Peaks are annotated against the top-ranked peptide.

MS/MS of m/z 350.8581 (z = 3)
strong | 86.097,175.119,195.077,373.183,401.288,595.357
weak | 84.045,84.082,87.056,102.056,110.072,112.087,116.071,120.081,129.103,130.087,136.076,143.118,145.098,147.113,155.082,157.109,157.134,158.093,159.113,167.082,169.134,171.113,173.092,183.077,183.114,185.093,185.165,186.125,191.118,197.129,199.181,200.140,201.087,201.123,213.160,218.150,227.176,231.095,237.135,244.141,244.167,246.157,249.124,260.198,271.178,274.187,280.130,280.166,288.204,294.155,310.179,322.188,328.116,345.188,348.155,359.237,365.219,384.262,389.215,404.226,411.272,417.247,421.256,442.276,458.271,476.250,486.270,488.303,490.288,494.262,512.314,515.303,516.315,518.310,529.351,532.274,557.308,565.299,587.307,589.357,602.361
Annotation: 147.113 is y1 | 218.150 is y2 | 365.219 is y3 | 183.114 is y3²⁺ | 494.262 is y4 | 565.299 is y5 | 244.141 is b2 | 373.183 is b3 | 486.270 is b4 | 557.308 is b5 | 129.103 is y1-H2O | 130.087 is y1-NH3 | 200.140 is y2-H2O | 201.123 is y2-NH3 | 476.250 is y4-H2O | 458.271 is a4 | 348.155 is int(AEF) | 84.045 is Imm-E-H2O | 84.082 is Imm-K-NH3 | 86.097 is Imm-L/I | 102.056 is Imm-E | 112.087 is Imm-R-NH3 | 120.081 is Imm-F
Top hit: RSEIAEFAK
Confidence: 0.99
Alternatives: none found
Formula: C46H75N13O15
Calculated mass: 1049.5506 Da
Precursor error: +1.8 ppm
Cleavages seen: 7 of 8
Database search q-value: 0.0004
Source protein: Aconitate hydratase, mitochondrial (SMACR_03518, A0A8S9A201)
Position in protein: 316-324

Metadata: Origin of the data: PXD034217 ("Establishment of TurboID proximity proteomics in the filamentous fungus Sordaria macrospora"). The sample was taken from Sordaria macrospora. Sample details: material: mycelium; medium: Sordaria Westergaard's medium with 50 nM biotin and 40 mg/L arginine; time: 4 days growth; treatment: biotin boost 10 µM, 30 min; extract: biotin affinity purification (Strep-Tactin). Digestion enzyme: trypsin. Analysis was carried out on Q Exactive HF. Fragment m/z values are singly charged equivalents where a charge could be assigned, and as recorded otherwise.